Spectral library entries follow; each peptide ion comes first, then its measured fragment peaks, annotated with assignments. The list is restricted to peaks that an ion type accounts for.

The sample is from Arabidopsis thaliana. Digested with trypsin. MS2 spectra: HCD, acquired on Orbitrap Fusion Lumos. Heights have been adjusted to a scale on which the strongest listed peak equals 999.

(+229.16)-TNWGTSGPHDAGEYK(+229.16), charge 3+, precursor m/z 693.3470
110.071	621	imm. H
136.076	137	imm. Y
230.171	999	tag ion
376.276	448	y1
539.340	218	y2
584.291	128	b9++
641.805	383	b10++
687.341	197	precursor-H2O+++
688.359	173	b4
725.405	380	y4
796.441	367	y5
911.468	363	y6
933.463	342	b7
Estimated confidence: probable

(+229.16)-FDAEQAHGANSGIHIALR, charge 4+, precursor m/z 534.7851
110.071	999	imm. H
175.119	221	y1
185.129	64	internal IA
195.088	56	internal HG
223.155	83	internal IH-CO
230.170	93	tag ion
251.150	86	internal IH
288.203	63	y2
305.196	623	y5++
359.241	548	y3
415.899	263	y12+++
472.325	971	y4
492.266	261	b2
514.754	138	b7++
530.283	63	precursor-H2O++++
530.532	105	precursor-NH3++++
530.781	66	precursor-NH3++++ 13C
543.266	182	b8++
554.816	216	y11++
555.605	81	b14+++
563.303	316	b3
578.784	172	b9++
609.384	581	y5
614.836	56	y12-NH3++
623.346	266	y12++
635.805	275	b10++
664.353	70	a4
670.317	136	b11-H2O++
679.322	122	b11++
692.346	504	b4
698.826	503	b12-H2O++
707.832	594	b12++
722.469	57	y6
764.374	318	b13++
779.489	115	y7
792.408	65	a5
820.405	394	b5
863.446	81	a6
866.521	106	y8
891.442	426	b6
980.565	78	y9
1051.601	84	y10
1108.623	165	y11
Estimated confidence: confident

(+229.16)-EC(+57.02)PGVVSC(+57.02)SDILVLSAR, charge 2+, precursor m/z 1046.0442
158.092	77	y1-NH3
175.119	209	y1
230.170	970	tag ion
254.150	95	internal PGV
316.161	104	y3-NH3
331.218	237	a1
333.189	98	y3
359.213	534	b1
446.273	162	y4
450.129	151	internal SC(+57.02)SD
491.249	467	a2
519.244	792	b2
545.343	106	y5
658.427	87	y6
673.318	224	b4
744.392	302	a5
771.509	701	y7
772.387	574	b5
871.455	620	b6
886.539	85	y8
973.567	127	y9
1037.040	325	precursor-H2O++
1133.597	164	y10
1220.630	535	y11
1319.699	512	y12
1320.575	500	b10
1433.655	162	b11
1475.784	165	y14
1546.741	201	b12
1555.817	77	y15-NH3
1572.840	999	y15
1645.816	79	b13
1732.868	272	y16
Estimated confidence: confident

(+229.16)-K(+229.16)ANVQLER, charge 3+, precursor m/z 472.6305
112.087	87	imm. R-NH3
158.093	220	y1-NH3
175.119	952	y1
230.170	980	tag ion
294.218	156	b1++
436.292	312	b4++
466.956	120	precursor-NH3+++
467.289	144	precursor-NH3+++ 13C
500.322	999	b5++
545.304	139	y4
556.863	293	b6++
621.382	262	b7++
644.374	107	y5
758.416	77	y6
829.453	152	y7
Estimated confidence: confident

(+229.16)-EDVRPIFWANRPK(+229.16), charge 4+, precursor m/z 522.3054
120.081	19	imm. F
159.092	19	imm. W
230.170	95	tag ion
237.168	23	y2++
256.177	26	internal VR
358.212	35	internal PIF
359.213	45	b1
365.209	86	b4++
376.276	79	y1
473.329	169	y2
474.240	638	b2
500.799	36	y6++
505.304	21	y10+++
538.327	999	y11+++
543.812	27	b7++
573.309	23	b3
574.333	96	y7++
630.876	28	y8++
636.853	19	b8++
672.372	24	b9++
679.401	282	y9++
712.384	33	b4-NH3
Estimated confidence: confident

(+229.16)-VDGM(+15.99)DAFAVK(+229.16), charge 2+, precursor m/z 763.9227
120.081	18	imm. F
230.171	233	tag ion
301.244	72	a1
329.239	67	b1
376.277	180	y1
416.272	20	a2
444.267	125	b2
475.346	63	y2
501.289	16	b3
546.383	54	y3
693.452	34	y4
699.353	90	b5-CH4SO
731.921	999	precursor-CH4SO++
754.921	13	precursor-H2O++
755.418	22	precursor-H2O++ 13C
770.390	34	b6-CH4SO
879.516	30	y6
917.460	40	b7-CH4SO
988.497	51	b8-CH4SO
1019.574	65	y8-CH4SO
1052.494	14	b8
1087.564	45	b9-CH4SO
1134.600	53	y9-CH4SO
Estimated confidence: confident